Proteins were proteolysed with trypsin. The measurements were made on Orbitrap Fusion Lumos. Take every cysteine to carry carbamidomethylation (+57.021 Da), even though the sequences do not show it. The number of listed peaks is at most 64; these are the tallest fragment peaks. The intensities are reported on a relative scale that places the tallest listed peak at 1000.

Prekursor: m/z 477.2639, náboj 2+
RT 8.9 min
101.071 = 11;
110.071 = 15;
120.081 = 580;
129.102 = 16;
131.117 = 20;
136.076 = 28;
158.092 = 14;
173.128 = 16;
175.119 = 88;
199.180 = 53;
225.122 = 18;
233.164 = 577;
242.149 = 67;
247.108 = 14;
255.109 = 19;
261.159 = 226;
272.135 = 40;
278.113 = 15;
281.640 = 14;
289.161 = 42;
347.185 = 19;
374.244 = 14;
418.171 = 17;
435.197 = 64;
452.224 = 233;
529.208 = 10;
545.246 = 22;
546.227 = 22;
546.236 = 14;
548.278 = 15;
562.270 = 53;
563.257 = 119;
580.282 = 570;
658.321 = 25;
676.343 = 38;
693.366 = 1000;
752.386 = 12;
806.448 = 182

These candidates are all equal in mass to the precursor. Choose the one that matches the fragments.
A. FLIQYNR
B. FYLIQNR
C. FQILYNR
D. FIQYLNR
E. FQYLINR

Option A, FLIQYNR. Matched b and y ion counts: 9 for A, 3 for B, 4 for C, 6 for D and 3 for E.

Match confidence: 0.99
Labelled peaks: [(175.119, "y1 +R"), (289.161, "y2 +N"), (452.224, "y3 +Y"), (580.282, "y4 +Q"), (693.366, "y5 +I"), (347.185, "y5^2+"), (806.448, "y6 +L"), (261.159, "b2 +FL"), (374.244, "b3 +I"), (158.092, "y1-NH3"), (272.135, "y2-NH3"), (435.197, "y3-NH3"), (562.270, "y4-H2O"), (563.257, "y4-NH3"), (676.343, "y5-NH3"), (233.164, "a2"), (242.149, "int(IQ)"), (278.113, "int(YN)"), (101.071, "imm(Q)"), (120.081, "imm(F)"), (136.076, "imm(Y)")]